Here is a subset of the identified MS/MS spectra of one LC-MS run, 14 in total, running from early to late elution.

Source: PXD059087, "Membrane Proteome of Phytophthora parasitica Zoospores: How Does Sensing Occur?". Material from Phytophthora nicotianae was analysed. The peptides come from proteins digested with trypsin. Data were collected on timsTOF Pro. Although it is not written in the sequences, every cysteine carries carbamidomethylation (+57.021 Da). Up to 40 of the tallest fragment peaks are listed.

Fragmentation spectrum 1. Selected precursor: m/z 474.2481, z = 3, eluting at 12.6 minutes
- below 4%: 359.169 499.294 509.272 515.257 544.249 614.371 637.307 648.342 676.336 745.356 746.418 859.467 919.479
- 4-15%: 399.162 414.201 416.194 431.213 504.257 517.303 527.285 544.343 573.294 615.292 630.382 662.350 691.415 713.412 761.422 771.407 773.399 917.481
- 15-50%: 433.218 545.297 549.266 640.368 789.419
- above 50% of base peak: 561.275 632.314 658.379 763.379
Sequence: KTDSILMAGAGNSR
Confidence in the match: 90%
Matched intensity: 69%
Cleavages seen: 6 of 13
Protein's organism: Phytophthora nicotianae
Residues whose order the peaks leave open: K1-I5, G11-R14
Peak assignments:
359.17 → y3-NH3
414.20 → b4-H2O
416.19 → y4-NH3
433.22 → y4
504.26 → y5
517.30 → a5
527.29 → b5-H2O
544.25 → y6-NH3
545.30 → b5
561.28 → y6
615.29 → y7-NH3
630.38 → a6
632.31 → y7
640.37 → b6-H2O
658.38 → b6
761.42 → a7
771.41 → b7-H2O
789.42 → b7
917.48 → b9

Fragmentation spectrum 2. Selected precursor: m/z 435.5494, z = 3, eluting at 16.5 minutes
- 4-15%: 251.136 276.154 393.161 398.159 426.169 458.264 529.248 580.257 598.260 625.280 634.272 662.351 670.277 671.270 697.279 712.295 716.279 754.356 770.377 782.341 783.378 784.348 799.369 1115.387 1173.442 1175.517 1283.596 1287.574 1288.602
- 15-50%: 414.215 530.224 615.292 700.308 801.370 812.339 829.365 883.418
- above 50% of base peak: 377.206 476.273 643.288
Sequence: IHYDNWVTEK
Confidence in the match: 98%
Matched intensity: 65%
Cleavages seen: 6 of 9
Residues whose order the peaks leave open: I1-Y3, E9-K10
Peak assignments:
276.15 → y2
377.21 → y3
414.22 → b3
458.26 → y4-H2O
476.27 → y4
529.25 → b4
615.29 → a5
625.28 → b5-H2O
643.29 → b5
662.35 → y5
801.37 → a6
812.34 → b6-NH3
829.37 → b6

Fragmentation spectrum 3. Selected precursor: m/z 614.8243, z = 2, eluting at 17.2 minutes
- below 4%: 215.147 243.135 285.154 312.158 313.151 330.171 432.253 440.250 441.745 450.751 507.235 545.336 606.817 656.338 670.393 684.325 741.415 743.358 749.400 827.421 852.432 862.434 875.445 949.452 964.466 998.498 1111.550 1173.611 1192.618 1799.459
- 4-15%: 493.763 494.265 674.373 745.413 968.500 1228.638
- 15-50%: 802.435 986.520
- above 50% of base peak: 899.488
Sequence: ELSPGAEITSPK
Confidence in the match: 99%
Matched intensity: 76%
Cleavages seen: 7 of 11
Residues whose order the peaks leave open: E1-L2, T9-K12
Peak assignments:
243.14 → b2
312.16 → b3-H2O
313.15 → SPGA internal
330.17 → b3
432.25 → y4
493.76 → y10²⁺
545.34 → y5
674.37 → y6
684.33 → b7
745.41 → y7
802.44 → y8
899.49 → y9
968.50 → y10-H2O
986.52 → y10

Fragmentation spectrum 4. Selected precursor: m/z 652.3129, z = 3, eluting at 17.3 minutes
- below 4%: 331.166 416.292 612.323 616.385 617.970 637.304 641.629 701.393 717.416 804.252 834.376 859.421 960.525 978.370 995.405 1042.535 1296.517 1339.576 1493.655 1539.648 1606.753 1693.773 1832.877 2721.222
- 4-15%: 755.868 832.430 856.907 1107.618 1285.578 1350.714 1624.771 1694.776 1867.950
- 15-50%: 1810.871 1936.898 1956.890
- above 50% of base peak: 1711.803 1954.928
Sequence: SGVSNCQDFKDTAEVVAK
Confidence in the match: 99%
Matched intensity: 72%
Cleavages seen: 11 of 17
Residues whose order the peaks leave open: S1-G2, Q7-D8, A13-E14, V15-K18
Peak assignments:
331.17 → b4
416.29 → y4
717.42 → y7
755.87 → y13²⁺
832.43 → y8
960.53 → y9
978.37 → b9-NH3
995.41 → b9
1107.62 → y10
1339.58 → b12
1350.71 → y12
1539.65 → b14
1606.75 → y14-H2O
1624.77 → y14
1693.77 → y15-H2O
1694.78 → y15-NH3
1711.80 → y15
1810.87 → y16
1954.93 → parent

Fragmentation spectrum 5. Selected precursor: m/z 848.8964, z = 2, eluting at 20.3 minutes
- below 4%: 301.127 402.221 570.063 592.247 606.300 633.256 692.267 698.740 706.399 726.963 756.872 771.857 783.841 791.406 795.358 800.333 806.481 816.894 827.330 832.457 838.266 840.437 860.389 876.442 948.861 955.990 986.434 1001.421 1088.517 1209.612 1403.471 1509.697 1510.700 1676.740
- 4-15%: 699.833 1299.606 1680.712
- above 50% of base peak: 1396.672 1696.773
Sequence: WNPPNPDVM(ox)TQPER
Confidence in the match: 90%
Matched intensity: 78%
Cleavages seen: 4 of 13
Residues whose order the peaks leave open: P4-N5, P6-R14
Peak assignments:
301.13 → b2
592.25 → b5-NH3
816.89 → parent-CH4SO²⁺
1088.52 → y9
1299.61 → y11
1396.67 → y12
1510.70 → y13
1696.77 → parent

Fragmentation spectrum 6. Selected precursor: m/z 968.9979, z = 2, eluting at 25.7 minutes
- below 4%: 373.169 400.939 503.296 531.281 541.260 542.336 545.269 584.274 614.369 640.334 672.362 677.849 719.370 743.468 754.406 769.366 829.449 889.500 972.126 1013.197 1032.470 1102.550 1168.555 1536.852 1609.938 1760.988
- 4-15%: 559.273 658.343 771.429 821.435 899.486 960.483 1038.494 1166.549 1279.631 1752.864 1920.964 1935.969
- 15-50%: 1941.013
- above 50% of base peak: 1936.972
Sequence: LATDSAVLQAM(ox)TSETLNR
Confidence in the match: 90%
Matched intensity: 68%
Cleavages seen: 7 of 17
Residues whose order the peaks leave open: L1-A2, T3-A6, A10-T12, S13-E14, T15-R18
Peak assignments:
503.30 → y4
531.28 → a6
541.26 → b6-H2O
559.27 → b6
640.33 → b7-H2O
658.34 → b7
719.37 → y6
771.43 → b8
899.49 → b9
960.48 → parent-NH3²⁺
1038.49 → y9
1102.55 → y10-CH4SO
1166.55 → y10
1279.63 → y11
1752.86 → y16
1936.97 → parent

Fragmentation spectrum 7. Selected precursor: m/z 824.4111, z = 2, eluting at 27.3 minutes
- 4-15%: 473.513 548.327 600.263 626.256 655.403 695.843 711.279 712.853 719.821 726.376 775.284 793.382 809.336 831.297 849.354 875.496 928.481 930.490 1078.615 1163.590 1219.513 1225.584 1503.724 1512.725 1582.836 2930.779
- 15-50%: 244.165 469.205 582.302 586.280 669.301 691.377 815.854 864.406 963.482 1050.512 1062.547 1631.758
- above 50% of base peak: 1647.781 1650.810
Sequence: ETGQAVVVGSWGAQMK
Confidence in the match: 90%
Matched intensity: 22%
Cleavages seen: 4 of 15
Residues whose order the peaks leave open: E1-V6, G9-S10, W11-K16
Peak assignments:
469.21 → b5-H2O
586.28 → b6
864.41 → y8
928.48 → b10
963.48 → y9
1062.55 → y10
1225.58 → b13-NH3

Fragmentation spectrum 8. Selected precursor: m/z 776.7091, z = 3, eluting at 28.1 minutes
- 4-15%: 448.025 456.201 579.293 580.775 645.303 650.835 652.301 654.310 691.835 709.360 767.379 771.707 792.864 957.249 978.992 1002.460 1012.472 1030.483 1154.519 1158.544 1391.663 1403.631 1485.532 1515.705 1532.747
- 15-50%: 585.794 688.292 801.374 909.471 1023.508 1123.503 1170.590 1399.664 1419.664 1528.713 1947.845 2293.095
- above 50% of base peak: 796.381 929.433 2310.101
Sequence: RDEGETLQTQFNLSDNVYAK
Confidence in the match: 90%
Matched intensity: 59%
Cleavages seen: 9 of 19
Residues whose order the peaks leave open: R1-T6, D15-K20
Peak assignments:
585.79 → y10²⁺
688.29 → b6
691.84 → y12-NH3²⁺
709.36 → y6
796.38 → y7
801.37 → b7
909.47 → y8
929.43 → b8
1012.47 → b9-H2O
1023.51 → y9
1030.48 → b9
1158.54 → b10
1170.59 → y10
1391.66 → a12
1399.66 → y12
1419.66 → b12
1515.71 → b13-NH3
1532.75 → b13

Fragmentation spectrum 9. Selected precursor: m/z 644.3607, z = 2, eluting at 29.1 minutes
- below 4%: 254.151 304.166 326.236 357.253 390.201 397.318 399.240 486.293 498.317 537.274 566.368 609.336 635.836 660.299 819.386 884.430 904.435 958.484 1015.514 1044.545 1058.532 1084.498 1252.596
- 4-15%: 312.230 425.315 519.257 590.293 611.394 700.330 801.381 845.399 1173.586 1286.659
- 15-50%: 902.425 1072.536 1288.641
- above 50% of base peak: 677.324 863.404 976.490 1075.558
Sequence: VIVLWSANTER
Confidence in the match: 99%
Matched intensity: 70%
Cleavages seen: 7 of 10
Residues whose order the peaks leave open: V1-I2, N8-T9, E10-R11
Peak assignments:
304.17 → y2
312.23 → b3
397.32 → a4
399.24 → VLW internal
425.32 → b4
519.26 → y4
590.29 → y5
611.39 → b5
660.30 → y6-NH3
677.32 → y6
845.40 → y7-H2O
863.40 → y7
958.48 → y8-H2O
976.49 → y8
1058.53 → y9-NH3
1075.56 → y9
Probable co-eluting peptide: LTGITTYFADGK (2+), giving y4 390.20, b5 486.29, y5 537.27, y6 700.33, y7 801.38, y8 902.43, y9 1015.51, y10 1072.54, y11 1173.59

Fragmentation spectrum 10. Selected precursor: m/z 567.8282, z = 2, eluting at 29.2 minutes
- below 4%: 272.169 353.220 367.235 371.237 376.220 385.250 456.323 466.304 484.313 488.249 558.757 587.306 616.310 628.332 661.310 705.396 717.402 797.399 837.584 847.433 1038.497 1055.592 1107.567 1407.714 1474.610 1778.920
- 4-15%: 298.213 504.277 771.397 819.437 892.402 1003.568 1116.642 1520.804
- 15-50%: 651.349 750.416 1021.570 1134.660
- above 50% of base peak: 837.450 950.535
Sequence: IALSVFQAASK
Confidence in the match: 99%
Matched intensity: 81%
Cleavages seen: 7 of 10
Protein's organism: Phytophthora nicotianae
Residues whose order the peaks leave open: A8-K11
Peak assignments:
298.21 → b3
367.24 → b4-H2O
376.22 → y4
385.25 → b4
466.30 → b5-H2O
484.31 → b5
504.28 → y5
651.35 → y6
750.42 → y7
819.44 → y8-H2O
837.45 → y8
950.54 → y9
1003.57 → y10-H2O
1021.57 → y10
1134.66 → parent

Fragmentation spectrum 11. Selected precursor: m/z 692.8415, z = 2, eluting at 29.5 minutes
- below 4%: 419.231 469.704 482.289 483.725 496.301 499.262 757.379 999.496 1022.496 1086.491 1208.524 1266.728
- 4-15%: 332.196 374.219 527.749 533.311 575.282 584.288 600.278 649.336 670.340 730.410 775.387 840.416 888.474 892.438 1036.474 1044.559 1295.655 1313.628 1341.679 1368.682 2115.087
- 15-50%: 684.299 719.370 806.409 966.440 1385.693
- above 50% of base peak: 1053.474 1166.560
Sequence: AFLSCSADWTVK
Confidence in the match: 90%
Matched intensity: 59%
Cleavages seen: 7 of 11
Residues whose order the peaks leave open: A7-D8, W9-K12
Peak assignments:
332.20 → b3
419.23 → b4
483.73 → y8²⁺
533.31 → y4
719.37 → y6
806.41 → y7
966.44 → y8
1053.47 → y9
1166.56 → y10
1313.63 → y11

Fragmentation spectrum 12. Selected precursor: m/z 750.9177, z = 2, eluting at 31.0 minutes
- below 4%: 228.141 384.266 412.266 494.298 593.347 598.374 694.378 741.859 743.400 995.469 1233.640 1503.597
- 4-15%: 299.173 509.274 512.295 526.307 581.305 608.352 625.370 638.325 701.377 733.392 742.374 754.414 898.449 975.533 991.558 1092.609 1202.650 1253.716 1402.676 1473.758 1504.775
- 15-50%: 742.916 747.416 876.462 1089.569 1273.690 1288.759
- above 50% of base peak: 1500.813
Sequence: VQALNVEPGSFALR
Confidence in the match: 99%
Matched intensity: 47%
Cleavages seen: 8 of 13
Residues whose order the peaks leave open: P8-G9, S10-R14
Peak assignments:
299.17 → b3
509.27 → b5-NH3
526.31 → b5
593.35 → y5
608.35 → b6-NH3
625.37 → b6
701.38 → y13²⁺
747.42 → y7
754.41 → b7
876.46 → y8
975.53 → y9
1089.57 → y10
1202.65 → y11
1273.69 → y12

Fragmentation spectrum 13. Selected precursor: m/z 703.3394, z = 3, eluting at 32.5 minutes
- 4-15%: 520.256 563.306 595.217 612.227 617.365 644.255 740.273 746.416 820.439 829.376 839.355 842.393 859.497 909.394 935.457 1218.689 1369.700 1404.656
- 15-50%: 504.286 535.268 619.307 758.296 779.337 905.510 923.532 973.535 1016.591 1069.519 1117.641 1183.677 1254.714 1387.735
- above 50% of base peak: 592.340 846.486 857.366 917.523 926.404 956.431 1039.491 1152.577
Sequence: NPDDSTQVVLIFCNQTEK
Confidence in the match: 90%
Matched intensity: 49%
Cleavages seen: 7 of 17
Residues whose order the peaks leave open: N1-Q7, N14-K18
Peak assignments:
612.23 → b6-H2O
619.31 → y5
644.26 → PDDSTQ internal
758.30 → b7
779.34 → y6
829.38 → a8
839.36 → b8-H2O
857.37 → b8
926.40 → y7
956.43 → b9
1039.49 → y8
1069.52 → b10
1152.58 → y9
Probable co-eluting peptide: WTTVAPSVLFQR (2+), giving y7 846.49, y8 917.52, y9 1016.59, y10 1117.64, y11 1218.69

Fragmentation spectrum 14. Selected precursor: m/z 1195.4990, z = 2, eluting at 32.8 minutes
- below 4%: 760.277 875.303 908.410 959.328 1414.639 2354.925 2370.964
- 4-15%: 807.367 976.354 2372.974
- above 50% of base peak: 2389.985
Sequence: DTEDNNADTPFDFTPENYER
Confidence in the match: 90%
Matched intensity: 91%
Cleavages seen: 5 of 19
Residues whose order the peaks leave open: D1-A7, P10-F13, P15-R20
Peak assignments:
760.28 → b7
807.37 → y6
875.30 → b8
908.41 → y7
959.33 → b9-NH3
976.35 → b9
1414.64 → y11
2389.99 → parent